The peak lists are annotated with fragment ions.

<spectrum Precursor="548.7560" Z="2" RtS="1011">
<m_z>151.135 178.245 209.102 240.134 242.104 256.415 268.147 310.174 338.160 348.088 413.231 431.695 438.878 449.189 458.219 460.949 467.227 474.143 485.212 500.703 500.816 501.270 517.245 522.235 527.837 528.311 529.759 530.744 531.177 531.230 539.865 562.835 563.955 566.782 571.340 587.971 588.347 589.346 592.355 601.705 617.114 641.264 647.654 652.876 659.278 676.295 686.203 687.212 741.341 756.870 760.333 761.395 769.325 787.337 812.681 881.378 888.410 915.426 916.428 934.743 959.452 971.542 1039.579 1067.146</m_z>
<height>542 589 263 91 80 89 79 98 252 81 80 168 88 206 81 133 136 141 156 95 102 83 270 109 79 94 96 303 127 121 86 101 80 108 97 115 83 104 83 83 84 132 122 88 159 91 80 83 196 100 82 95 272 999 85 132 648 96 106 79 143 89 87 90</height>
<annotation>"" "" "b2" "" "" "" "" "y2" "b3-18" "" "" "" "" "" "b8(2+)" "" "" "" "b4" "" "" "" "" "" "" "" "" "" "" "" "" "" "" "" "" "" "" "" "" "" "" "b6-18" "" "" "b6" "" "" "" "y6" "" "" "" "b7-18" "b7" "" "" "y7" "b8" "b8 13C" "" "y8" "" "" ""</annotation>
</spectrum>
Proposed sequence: HAFESSQKY
Reliability: confident, 99%
PTMs: none
Molecular formula: C49H69N13O16
Calculated monoisotopic mass: 1095.4985 Da
Precursor error: -1.0 ppm
Explained intensity: 36%
Bond coverage: 7 of 8
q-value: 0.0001
Observed mass: 1095.497 Da
Order not shown by the fragments: none

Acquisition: The sample was prepared from Homo sapiens. HLA class I immunoaffinity purification with pan-HLA antibody W6/32 from CD34-enriched progenitor cells; peptides separated on 25 cm PepMap nano-LC column, 90 min gradient, Orbitrap Fusion Lumos, data-dependent top-speed CID, m/z 400–650. Experimental condition: material: CD34-enriched hematopoietic progenitor cells from mobilized blood; clinical group: benign (no hematological malignancy); extract: HLA class I peptides (W6/32 immunoaffinity); method: nano-LC-MS/MS, Orbitrap Fusion Lumos, CID, positive. The peptides were measured without protease digestion. Note that fragmentation was by CID.